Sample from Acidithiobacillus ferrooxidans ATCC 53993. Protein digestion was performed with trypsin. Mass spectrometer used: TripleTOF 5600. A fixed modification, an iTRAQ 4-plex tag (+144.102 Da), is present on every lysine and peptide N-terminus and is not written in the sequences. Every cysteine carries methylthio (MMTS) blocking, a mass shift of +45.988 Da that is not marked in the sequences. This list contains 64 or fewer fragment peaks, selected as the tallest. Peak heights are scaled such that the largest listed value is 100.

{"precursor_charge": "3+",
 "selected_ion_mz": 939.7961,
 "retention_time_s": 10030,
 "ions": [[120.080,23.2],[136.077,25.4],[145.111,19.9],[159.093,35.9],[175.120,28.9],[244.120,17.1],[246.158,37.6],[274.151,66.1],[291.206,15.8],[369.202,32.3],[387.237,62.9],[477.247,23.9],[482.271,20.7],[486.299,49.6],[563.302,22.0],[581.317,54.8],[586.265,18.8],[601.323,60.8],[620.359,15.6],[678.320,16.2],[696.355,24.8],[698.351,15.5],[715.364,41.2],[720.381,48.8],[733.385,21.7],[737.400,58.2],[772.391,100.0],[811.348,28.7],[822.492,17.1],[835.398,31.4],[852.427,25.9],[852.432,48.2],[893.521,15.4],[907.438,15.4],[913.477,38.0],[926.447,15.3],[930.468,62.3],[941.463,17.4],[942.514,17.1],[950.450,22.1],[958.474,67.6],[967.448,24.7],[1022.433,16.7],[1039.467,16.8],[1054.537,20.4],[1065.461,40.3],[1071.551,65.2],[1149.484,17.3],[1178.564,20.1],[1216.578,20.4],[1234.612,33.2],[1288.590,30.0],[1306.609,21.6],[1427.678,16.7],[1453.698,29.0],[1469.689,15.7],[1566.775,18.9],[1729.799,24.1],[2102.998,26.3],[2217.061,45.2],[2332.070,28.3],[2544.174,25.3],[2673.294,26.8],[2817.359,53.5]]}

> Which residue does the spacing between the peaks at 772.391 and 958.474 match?
That is a gap of 186.083, so it matches tryptophan (W) (residue mass 186.079).

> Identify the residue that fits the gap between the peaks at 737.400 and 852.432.
The spacing of 115.032 matches aspartate (D), whose residue mass is 115.027.

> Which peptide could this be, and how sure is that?
- ELVDNGWLYLFQIDDDGSVYRR | 0.99

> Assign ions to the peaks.
imm. F	120.080
imm. Y	136.077
imm. W	159.093
y1	175.120
a1	246.158
b1	274.151
y6++	369.202
b2	387.237
y3-NH3	477.247
b3	486.299
b4	601.323
b5-NH3	698.351
b5	715.364
y6-NH3	720.381
y6	737.400
b6	772.391
y7-NH3	835.398
y7	852.432
y15++	930.468
b7-NH3	941.463
y8-NH3	950.450
b7	958.474
y8	967.448
b8-NH3	1054.537
y9-NH3	1065.461
b8	1071.551
y10-NH3	1178.564
b9	1234.612
y11-NH3	1306.609
y12-NH3	1453.698
y13-NH3	1566.775
y14-NH3	1729.799
y17	2102.998
y18	2217.061
y19	2332.070
p	2817.359

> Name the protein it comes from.
Probable inorganic carbon transporter subunit DabA (dabA, B5ERS0), residues 794 to 815.

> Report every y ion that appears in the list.
y1, y6, y7, y8, y15, y17, y18 and y19.